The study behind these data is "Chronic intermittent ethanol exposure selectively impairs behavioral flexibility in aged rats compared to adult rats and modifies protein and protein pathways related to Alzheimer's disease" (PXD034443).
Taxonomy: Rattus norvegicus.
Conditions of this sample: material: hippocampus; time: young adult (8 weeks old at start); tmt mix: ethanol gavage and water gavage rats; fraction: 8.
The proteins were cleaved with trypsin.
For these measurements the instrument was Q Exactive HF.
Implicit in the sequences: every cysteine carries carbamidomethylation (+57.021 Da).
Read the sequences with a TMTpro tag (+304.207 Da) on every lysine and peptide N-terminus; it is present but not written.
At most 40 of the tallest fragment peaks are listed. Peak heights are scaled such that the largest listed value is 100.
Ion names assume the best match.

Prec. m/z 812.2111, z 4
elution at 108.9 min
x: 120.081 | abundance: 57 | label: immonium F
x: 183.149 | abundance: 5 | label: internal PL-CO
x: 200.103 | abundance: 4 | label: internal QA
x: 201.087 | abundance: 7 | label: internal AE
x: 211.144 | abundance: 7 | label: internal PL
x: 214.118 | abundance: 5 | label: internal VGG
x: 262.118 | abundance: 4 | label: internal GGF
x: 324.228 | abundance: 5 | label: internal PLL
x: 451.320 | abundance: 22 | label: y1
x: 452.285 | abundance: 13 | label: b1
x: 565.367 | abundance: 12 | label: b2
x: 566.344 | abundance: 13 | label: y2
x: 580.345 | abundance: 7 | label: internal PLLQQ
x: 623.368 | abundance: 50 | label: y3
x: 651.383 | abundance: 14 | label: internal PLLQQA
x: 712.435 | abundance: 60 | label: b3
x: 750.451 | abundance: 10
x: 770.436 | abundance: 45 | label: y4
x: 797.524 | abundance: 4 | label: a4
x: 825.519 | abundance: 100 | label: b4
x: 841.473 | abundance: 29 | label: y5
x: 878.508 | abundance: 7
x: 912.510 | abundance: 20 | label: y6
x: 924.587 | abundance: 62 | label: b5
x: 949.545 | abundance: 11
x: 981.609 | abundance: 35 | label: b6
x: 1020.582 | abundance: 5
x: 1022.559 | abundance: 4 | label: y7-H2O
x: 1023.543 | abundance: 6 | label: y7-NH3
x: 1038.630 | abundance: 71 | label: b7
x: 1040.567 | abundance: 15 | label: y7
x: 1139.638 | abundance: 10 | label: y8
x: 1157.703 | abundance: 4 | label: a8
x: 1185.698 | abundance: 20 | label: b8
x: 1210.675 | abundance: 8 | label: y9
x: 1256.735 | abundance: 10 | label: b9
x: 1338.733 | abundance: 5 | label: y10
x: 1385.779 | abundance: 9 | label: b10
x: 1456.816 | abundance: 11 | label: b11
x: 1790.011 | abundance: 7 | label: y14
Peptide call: FLFLVGGFAEAPLLQQAVQAAFGDK, 0.99
Modified residues: only the fixed ones
Mass error: +0.2 ppm
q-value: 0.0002
Protein match: Heat shock 70 kDa protein 12A (Hspa12a, A0A8I6A691)
Residues: 493-517
Organism: Rattus norvegicus
Observed mass: 3244.815 Da
Residues the ladder does not order: P12-Q15